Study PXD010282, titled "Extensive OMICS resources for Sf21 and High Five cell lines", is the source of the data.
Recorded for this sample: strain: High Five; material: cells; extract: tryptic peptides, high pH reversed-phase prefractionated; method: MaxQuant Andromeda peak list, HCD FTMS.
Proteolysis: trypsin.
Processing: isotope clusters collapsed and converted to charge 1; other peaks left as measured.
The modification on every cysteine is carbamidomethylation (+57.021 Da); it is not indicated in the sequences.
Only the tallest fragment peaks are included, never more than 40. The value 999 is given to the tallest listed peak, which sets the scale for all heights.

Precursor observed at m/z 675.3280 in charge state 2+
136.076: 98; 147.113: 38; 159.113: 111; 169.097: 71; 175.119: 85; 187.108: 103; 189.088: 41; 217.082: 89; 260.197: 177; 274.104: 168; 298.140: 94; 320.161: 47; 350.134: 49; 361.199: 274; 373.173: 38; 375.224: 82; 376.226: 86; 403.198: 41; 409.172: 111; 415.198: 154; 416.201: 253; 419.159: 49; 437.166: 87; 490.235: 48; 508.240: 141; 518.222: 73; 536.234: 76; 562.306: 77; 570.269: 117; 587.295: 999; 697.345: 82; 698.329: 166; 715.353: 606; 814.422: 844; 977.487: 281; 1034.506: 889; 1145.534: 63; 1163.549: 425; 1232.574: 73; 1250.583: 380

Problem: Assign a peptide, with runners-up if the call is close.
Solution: VSEGYVQPEWR
Estimated confidence: 0.99

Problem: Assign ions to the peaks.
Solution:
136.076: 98 [immonium Y]; 147.113: 38 [none]; 159.113: 111 [a2]; 169.097: 71 [b2-H2O]; 175.119: 85 [y1]; 187.108: 103 [b2]; 189.088: 41 [int SE-CO]; 217.082: 89 [int SE]; 260.197: 177 [none]; 274.104: 168 [int SEG]; 298.140: 94 [b3-H2O]; 320.161: 47 [int GYV]; 350.134: 49 [int EGY]; 361.199: 274 [y2]; 373.173: 38 [b4]; 375.224: 82 [none]; 376.226: 86 [none]; 403.198: 41 [none]; 409.172: 111 [none]; 415.198: 154 [none]; 416.201: 253 [none]; 419.159: 49 [none]; 437.166: 87 [int SEGY]; 490.235: 48 [none]; 508.240: 141 [a5]; 518.222: 73 [b5-H2O]; 536.234: 76 [b5]; 562.306: 77 [none]; 570.269: 117 [y4-NH3]; 587.295: 999 [y4]; 697.345: 82 [y5-H2O]; 698.329: 166 [y5-NH3]; 715.353: 606 [y5]; 814.422: 844 [y6]; 977.487: 281 [y7]; 1034.506: 889 [y8]; 1145.534: 63 [y9-H2O]; 1163.549: 425 [y9]; 1232.574: 73 [y10-H2O]; 1250.583: 380 [y10]

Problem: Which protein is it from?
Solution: receptor protein-tyrosine kinase (LOC118263406, A0A9R0EAV7, Spodoptera frugiperda), residues 1003 to 1013 (other genes whose proteins hold it: 2).